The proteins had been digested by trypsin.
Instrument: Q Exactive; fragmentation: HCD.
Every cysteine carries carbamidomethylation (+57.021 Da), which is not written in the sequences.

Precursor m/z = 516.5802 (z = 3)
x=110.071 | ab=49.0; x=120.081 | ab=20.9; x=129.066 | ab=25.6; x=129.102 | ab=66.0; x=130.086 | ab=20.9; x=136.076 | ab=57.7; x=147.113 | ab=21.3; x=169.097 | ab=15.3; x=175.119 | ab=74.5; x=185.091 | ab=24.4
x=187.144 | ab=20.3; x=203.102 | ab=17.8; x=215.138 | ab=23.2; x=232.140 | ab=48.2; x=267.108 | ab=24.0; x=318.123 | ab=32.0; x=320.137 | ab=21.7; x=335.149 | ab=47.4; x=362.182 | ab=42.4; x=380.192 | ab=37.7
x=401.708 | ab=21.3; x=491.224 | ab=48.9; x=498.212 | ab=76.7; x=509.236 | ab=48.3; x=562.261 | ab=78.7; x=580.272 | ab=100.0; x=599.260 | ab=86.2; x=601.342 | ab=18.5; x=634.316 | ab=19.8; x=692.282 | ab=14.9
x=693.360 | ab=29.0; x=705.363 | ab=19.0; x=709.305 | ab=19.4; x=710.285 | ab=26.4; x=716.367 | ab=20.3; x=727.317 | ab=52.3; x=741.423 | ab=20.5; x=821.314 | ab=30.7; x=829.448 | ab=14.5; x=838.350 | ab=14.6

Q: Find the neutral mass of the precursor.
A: The calculation (m/z − 1.00728) × 3 returns 1546.719 Da.

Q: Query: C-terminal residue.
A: R, that is, arginine.

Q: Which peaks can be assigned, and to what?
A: 175.119 [y1], 335.149 [y2], 498.212 [y3], 599.260 [y4], 727.317 [y5], 380.192 [b3], 509.236 [b4], 580.272 [b5], 693.360 [b6], 318.123 [y2-17], 709.305 [y5-18], 710.285 [y5-17], 838.350 [y6-17], 362.182 [b3-18], 491.224 [b4-18], 562.261 [b5-18], 215.138 [a2], 267.108 [internal HE], 110.071 [immonium H], 136.076 [immonium Y]

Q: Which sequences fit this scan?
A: {"EIHEALQQTYCR": "confident"}

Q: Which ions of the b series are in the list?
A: b3, b4, b5 and b6.

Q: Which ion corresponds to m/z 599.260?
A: What appears at m/z 599.260 is y4, namely the last 4 residues (TYCR), charge 1+.

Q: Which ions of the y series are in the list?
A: y1, y2, y3, y4 and y5.